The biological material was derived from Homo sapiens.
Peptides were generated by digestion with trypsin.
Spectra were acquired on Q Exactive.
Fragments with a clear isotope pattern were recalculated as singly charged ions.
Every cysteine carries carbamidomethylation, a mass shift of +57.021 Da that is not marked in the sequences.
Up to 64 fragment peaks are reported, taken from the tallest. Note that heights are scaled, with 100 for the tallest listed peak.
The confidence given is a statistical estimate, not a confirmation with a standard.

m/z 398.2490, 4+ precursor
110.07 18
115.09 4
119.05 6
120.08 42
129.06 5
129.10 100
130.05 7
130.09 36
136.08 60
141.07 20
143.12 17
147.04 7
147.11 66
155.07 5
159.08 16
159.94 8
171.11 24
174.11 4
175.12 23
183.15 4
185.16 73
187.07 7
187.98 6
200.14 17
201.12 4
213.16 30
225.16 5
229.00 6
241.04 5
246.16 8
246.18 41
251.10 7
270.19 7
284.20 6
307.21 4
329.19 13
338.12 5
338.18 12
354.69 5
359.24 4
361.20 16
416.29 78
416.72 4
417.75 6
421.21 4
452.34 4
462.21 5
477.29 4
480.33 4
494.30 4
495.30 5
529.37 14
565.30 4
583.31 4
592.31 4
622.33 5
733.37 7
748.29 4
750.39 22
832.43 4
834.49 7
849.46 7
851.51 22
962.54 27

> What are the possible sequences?
IVKEHNLQVLGLVK (confidence 99%)

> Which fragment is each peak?
y1 = 147.11 | y2 = 246.18 | y4 = 416.29 | y5 = 529.37 | b2 = 213.16 | b6^2+ = 361.20 | b7 = 834.49 | b7^2+ = 417.75 | b8 = 962.54 | y1-H2O = 129.10 | y1-NH3 = 130.09 | a2 = 185.16 | internal LG-CO = 143.12 | internal LG = 171.11 | internal LGL = 284.20 | imm H = 110.07

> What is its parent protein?
Neogenin (NEO1, Q92859), residues 389 to 402.

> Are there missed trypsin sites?
1 missed, following K3.